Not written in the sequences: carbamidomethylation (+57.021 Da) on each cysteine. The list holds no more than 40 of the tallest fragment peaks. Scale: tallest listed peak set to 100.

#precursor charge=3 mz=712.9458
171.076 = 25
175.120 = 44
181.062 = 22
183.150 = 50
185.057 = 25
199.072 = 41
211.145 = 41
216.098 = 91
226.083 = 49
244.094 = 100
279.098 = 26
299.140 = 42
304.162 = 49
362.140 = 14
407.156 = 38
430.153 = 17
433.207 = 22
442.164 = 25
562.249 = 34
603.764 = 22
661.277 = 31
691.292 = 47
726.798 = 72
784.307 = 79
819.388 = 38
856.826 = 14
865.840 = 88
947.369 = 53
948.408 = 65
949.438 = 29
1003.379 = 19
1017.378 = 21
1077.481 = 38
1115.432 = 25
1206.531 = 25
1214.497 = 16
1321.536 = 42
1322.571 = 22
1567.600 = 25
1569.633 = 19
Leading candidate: NEYYDMDEEEKEEEER (prob. 0.99)
Molecular formula: C87H125N21O40S
Calculated monoisotopic mass: 2135.8113 Da
Observed mass: 2135.816 Da
Marked peaks: 175.120 -> y1, 216.098 -> a2, 226.083 -> b2-H2O, 244.094 -> b2, 279.098 -> internal-YD, 304.162 -> y2, 407.156 -> b3, 433.207 -> y3, 442.164 -> internal-YYD, 562.249 -> y4, 603.764 -> y9++, 661.277 -> y10++, 691.292 -> y5, 726.798 -> y11++, 784.307 -> y12++, 819.388 -> y6, 856.826 -> y13-H2O++, 865.840 -> y13++, 947.369 -> y14++, 1003.379 -> y15-NH3++, 1077.481 -> y8, 1206.531 -> y9, 1321.536 -> y10, 1567.600 -> y12

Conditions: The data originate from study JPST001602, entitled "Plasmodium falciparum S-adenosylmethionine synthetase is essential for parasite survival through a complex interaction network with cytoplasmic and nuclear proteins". Recorded for this sample: organism: Plasmodium falciparum; strain: NF54; extract: streptavidin pull-down of biotinylated proteins; method: nanoLC-MS/MS Orbitrap Exploris 480 DDA positive mode. Digestion enzyme: trypsin. Note that fragmentation was by HCD.